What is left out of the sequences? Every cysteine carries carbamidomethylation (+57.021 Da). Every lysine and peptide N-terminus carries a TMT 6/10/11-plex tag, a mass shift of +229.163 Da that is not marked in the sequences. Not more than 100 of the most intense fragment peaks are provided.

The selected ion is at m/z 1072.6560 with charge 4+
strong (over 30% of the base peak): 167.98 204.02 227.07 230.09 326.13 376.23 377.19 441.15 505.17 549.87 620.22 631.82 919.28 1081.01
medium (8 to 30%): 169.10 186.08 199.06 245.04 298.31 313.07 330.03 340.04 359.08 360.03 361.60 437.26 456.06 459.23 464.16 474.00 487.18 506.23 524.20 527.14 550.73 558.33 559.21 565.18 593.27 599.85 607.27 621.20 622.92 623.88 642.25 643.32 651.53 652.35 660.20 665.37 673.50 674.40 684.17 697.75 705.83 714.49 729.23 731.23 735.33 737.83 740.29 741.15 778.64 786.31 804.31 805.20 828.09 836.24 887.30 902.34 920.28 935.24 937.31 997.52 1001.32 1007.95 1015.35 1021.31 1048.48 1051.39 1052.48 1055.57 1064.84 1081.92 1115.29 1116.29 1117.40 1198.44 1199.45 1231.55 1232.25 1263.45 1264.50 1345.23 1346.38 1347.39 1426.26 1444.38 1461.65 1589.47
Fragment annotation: no assignments
Best hit: none found

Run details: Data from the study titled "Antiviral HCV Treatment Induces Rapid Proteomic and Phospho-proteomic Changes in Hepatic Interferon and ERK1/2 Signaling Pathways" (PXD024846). The sample was taken from Homo sapiens. Sample conditions: material: liver biopsy; clinical group: chronic hepatitis C virus infection; treatment: before and after direct-acting antiviral therapy mixed in TMT plex. Measurements were performed with Orbitrap Fusion as the instrument. Fragment tolerance: 0.5 m/z.